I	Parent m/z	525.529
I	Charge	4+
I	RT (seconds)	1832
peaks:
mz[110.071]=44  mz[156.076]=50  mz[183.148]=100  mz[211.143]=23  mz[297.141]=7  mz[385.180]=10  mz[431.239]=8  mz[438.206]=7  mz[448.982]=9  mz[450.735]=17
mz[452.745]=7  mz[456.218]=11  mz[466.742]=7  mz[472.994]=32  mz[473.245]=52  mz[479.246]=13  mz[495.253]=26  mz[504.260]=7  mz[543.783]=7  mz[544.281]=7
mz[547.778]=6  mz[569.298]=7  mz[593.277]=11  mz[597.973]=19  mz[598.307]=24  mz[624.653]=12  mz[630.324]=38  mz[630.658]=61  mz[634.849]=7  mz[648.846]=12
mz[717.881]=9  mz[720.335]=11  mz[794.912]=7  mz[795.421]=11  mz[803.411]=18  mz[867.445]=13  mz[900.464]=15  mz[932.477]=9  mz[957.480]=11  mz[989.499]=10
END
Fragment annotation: 183.148 is a2 | 630.658 is y17+++ isotope | 473.245 is y17++++ isotope | 156.076 is y1 | 110.071 is imm H | 630.324 is y17+++ | 472.994 is y17++++ | 598.307 is y16+++ isotope | 211.143 is b2 | 597.973 is y16+++ | 803.411 is y7 | 450.735 is y8++ | 900.464 is y8 | 479.246 is y9++ | 648.846 is b12++ | 957.480 is y9 | 456.218 is y4 | 593.277 is y5 | 385.180 is y3 | 431.239 is internal PPVH | 297.141 is y5++ | 438.206 is y4-H2O | 547.778 is y10++
Top candidate: PIPPVHHLNHGPPLHATQH
Probability correct: 99%
Matched intensity: 78%
Protein match: Homeobox protein Meis2 (MEIS2, O14770)
Protein positions: 32-50
Neutral mass: 2098.087 Da

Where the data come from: Taxon: Homo sapiens. MS2 fragmentation method: HCD.